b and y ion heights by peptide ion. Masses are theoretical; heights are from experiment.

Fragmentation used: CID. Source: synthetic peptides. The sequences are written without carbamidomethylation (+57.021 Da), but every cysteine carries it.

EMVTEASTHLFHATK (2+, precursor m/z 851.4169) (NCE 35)
(248.160 6) (y(2))
(261.090 7) (b(2))
(319.198 37) (y(3))
(360.159 8) (b(3))
(427.238 8) (y(7)++)
(456.257 50) (y(4))
(461.206 9) (b(4))
(521.277 10) (y(9)++)
(550.258 4) (b(10)++)
(556.796 17) (y(10)++)
(590.249 30) (b(5))
(603.325 72) (y(5))
(621.317 21) (y(11)++)
(661.286 55) (b(6))
(671.841 97) (y(12)++)
(692.322 40) (b(12)++)
(716.409 45) (y(6))
(721.375 100) (y(13)++)
(727.840 51) (b(13)++)
(748.318 16) (b(7))
(778.364 91) (b(14)++)
(954.516 53) (y(8))
(986.425 21) (b(9))
(1041.548 99) (y(9))
(1099.509 53) (b(10))
(1112.585 83) (y(10))
(1241.627 42) (y(11))
(1246.577 77) (b(11))
(1342.675 48) (y(12))
(1383.636 33) (b(12))
(1441.743 22) (y(13))
(1454.673 29) (b(13))
(1555.721 9) (b(14))

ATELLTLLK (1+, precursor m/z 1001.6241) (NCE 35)
(302.135 4) (b(3))
(373.281 32) (y(3))
(415.219 30) (b(4))
(474.329 65) (y(4))
(528.303 54) (b(5))
(587.413 45) (y(5))
(629.350 82) (b(6))
(700.497 73) (y(6))
(742.435 100) (b(7))
(829.539 21) (y(7))
(855.519 51) (b(8))
(930.587 4) (y(8))

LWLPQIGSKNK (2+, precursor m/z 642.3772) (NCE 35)
(261.156 2) (y(2))
(300.171 45) (b(2))
(323.698 1) (y(6)++)
(387.727 2) (y(7)++)
(389.251 1) (y(3))
(413.255 11) (b(3))
(436.253 9) (y(8)++)
(476.283 2) (y(4))
(492.795 25) (y(9)++)
(510.307 1) (b(4))
(512.303 1) (b(9)++)
(533.304 8) (y(5))
(569.324 3) (b(10)++)
(585.835 6) (y(10)++)
(646.388 1) (y(6))
(751.450 4) (b(6))
(774.447 2) (y(7))
(808.472 1) (b(7))
(871.500 100) (y(8))
(895.504 1) (b(8))
(984.584 23) (y(9))
(1023.599 2) (b(9))
(1137.641 2) (b(10))
(1170.663 1) (y(10))

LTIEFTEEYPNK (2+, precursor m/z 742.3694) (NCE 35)
(215.139 3) (b(2))
(261.156 5) (y(2))
(328.223 2) (b(3))
(358.208 83) (y(3))
(390.182 2) (y(6)++)
(457.266 19) (b(4))
(514.240 3) (y(8)++)
(521.272 100) (y(4))
(604.334 17) (b(5))
(635.304 53) (y(10)++)
(650.314 37) (y(5))
(685.827 6) (y(11)++)
(705.382 11) (b(6))
(779.357 47) (y(6))
(834.424 10) (b(7))
(880.405 75) (y(7))
(963.467 34) (b(8))
(1027.473 81) (y(8))
(1126.530 57) (b(9))
(1156.516 53) (y(9))
(1223.583 5) (b(10))
(1269.600 31) (y(10))
(1337.626 10) (b(11))
(1370.647 1) (y(11))

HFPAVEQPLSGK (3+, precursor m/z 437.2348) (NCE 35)
(143.071 1) (b(2)++)
(146.087 1) (y(3)++)
(147.113 15) (y(1))
(191.597 1) (b(3)++)
(204.134 5) (y(2))
(227.116 2) (b(4)++)
(251.155 32) (y(5)++)
(276.650 25) (b(5)++)
(285.135 4) (b(2))
(291.166 11) (y(3))
(315.184 11) (y(6)++)
(341.171 75) (b(6)++)
(379.706 25) (y(7)++)
(382.187 2) (b(3))
(404.250 16) (y(4))
(405.201 49) (b(7)++)
(429.240 41) (y(8)++)
(453.224 47) (b(4))
(501.303 100) (y(5))
(510.269 10) (b(9)++)
(513.285 4) (y(10)++)
(552.293 70) (b(5))
(553.785 34) (b(10)++)
(582.296 4) (b(11)++)
(629.362 42) (y(6))
(681.336 13) (b(6))
(758.404 13) (y(7))
(809.394 8) (b(7))
(857.473 1) (y(8))
(906.447 1) (b(8))
(928.510 1) (y(9))

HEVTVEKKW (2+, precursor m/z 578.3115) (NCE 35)
(205.097 3) (y(1))
(234.116 2) (b(4)++)
(267.109 37) (b(2))
(295.668 1) (y(4)++)
(333.192 27) (y(2))
(348.172 20) (b(6)++)
(366.177 14) (b(3))
(395.727 2) (y(6)++)
(412.219 5) (b(7)++)
(445.261 3) (y(7)++)
(461.287 34) (y(3))
(467.225 32) (b(4))
(476.267 100) (b(8)++)
(509.782 7) (y(8)++)
(566.293 19) (b(5))
(590.330 3) (y(4))
(689.398 1) (y(5))
(695.336 49) (b(6))
(790.446 22) (y(6))
(823.431 46) (b(7))
(889.514 41) (y(7))
(951.526 8) (b(8))
(1018.557 6) (y(8))

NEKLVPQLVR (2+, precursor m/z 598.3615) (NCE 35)
(175.119 1) (y(1))
(244.093 5) (b(2))
(274.187 1) (y(2))
(306.695 1) (y(5)++)
(341.200 3) (b(6)++)
(356.229 1) (y(6)++)
(372.188 7) (b(3))
(387.271 1) (y(3))
(405.229 1) (b(7)++)
(461.771 1) (b(8)++)
(476.819 43) (y(8)++)
(485.272 28) (b(4))
(511.306 1) (b(9)++)
(515.330 1) (y(4))
(541.340 5) (y(9)++)
(584.340 35) (b(5))
(612.383 100) (y(5))
(681.393 1) (b(6))
(711.451 58) (y(6))
(809.452 1) (b(7))
(824.535 56) (y(7))
(922.536 1) (b(8))
(952.630 8) (y(8))
(1021.604 3) (b(9))
(1081.673 1) (y(9))

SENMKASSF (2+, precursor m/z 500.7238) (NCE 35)
(166.086 33) (y(1))
(217.082 11) (b(2))
(253.118 19) (y(2))
(270.145 4) (y(5)++)
(331.125 3) (b(3))
(331.152 3) (b(6)++)
(340.150 4) (y(3))
(411.187 8) (y(4))
(418.184 100) (b(8)++)
(457.208 18) (y(8)++)
(462.165 25) (b(4))
(539.282 11) (y(5))
(590.260 5) (b(5))
(661.297 4) (b(6))
(670.323 7) (y(6))
(748.329 10) (b(7))
(784.366 23) (y(7))
(835.361 32) (b(8))

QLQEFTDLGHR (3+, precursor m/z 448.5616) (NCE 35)
(156.593 1) (y(2)++)
(175.119 5) (y(1))
(185.103 4) (y(3)++)
(241.645 22) (y(4)++)
(299.159 7) (y(5)++)
(312.178 5) (y(2))
(349.683 42) (y(6)++)
(369.199 24) (y(3))
(370.208 7) (b(3))
(423.217 52) (y(7)++)
(482.283 18) (y(4))
(487.738 100) (y(8)++)
(499.251 2) (b(4))
(551.767 48) (y(9)++)
(585.283 5) (b(10)++)
(597.310 6) (y(5))
(608.309 6) (y(10)++)
(646.320 3) (b(5))
(698.358 9) (y(6))
(747.367 1) (b(6))
(845.426 6) (y(7))
(862.394 5) (b(7))
(974.469 1) (y(8))
(975.478 1) (b(8))